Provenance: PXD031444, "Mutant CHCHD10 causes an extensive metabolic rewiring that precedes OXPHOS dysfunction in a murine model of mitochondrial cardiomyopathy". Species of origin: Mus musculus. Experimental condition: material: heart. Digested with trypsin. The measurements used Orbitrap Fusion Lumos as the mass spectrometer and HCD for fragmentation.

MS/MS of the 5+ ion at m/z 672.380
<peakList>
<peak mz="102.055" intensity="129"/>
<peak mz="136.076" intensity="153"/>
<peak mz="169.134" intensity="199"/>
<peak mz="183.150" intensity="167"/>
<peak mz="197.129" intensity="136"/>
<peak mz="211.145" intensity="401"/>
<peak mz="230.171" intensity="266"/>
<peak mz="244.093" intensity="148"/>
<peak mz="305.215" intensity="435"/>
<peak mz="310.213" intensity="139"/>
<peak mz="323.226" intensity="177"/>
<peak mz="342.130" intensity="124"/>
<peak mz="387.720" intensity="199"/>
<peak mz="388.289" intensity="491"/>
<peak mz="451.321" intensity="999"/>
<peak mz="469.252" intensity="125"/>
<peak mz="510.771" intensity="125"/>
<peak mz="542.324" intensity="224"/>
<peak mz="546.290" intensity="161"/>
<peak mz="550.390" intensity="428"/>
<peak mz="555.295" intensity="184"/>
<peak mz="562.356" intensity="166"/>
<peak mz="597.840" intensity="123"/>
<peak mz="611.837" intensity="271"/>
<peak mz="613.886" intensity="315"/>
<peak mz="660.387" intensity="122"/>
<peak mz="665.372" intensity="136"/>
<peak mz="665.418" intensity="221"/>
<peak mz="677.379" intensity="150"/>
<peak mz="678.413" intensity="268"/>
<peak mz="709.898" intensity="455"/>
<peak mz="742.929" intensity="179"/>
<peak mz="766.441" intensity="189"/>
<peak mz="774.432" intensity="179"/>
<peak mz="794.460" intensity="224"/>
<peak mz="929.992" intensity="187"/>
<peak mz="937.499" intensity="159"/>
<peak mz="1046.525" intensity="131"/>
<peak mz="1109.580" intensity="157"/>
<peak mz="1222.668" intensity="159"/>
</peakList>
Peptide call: IPVPEDK[+304.2071]YTALVDQEEK[+304.2071]EDVK[+304.2071], probability 99%
Molecular formula: C132[13C]21H248N28[15N]6O48; Bond coverage: 12 of 20; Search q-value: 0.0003; Source protein: ATP synthase peripheral stalk subunit d, mitochondrial (Atp5pd, Q9DCX2); Residues: 79-99; Protein's organism: Mus musculus; Precursor neutral mass: 3356.864 Da; Order not fixed by the main ion series: I1-P2, P4-K7, Y8-A10, V12-Q14
Assigned peaks: {"451.32": "y1", "709.90": "b10 2+", "305.22": "tag ion", "550.39": "y2", "211.15": "b2", "613.89": "y5 2+", "678.41": "y6 2+", "542.32": "b7 2+", "794.46": "y4", "665.42": "y3", "169.13": "internal-PV-CO", "766.44": "b11 2+", "742.93": "y7 2+", "774.43": "internal-PEDK[+304.2071]", "183.15": "a2", "562.36": "internal-EK[+304.2071]", "937.50": "internal-PEDK[+304.2071]Y", "136.08": "immonium Y", "677.38": "internal-EDK[+304.2071]", "244.09": "internal-DQ", "310.21": "b3", "665.37": "b9-H2O 2+", "197.13": "internal-PV", "102.06": "immonium E", "342.13": "internal-PED"}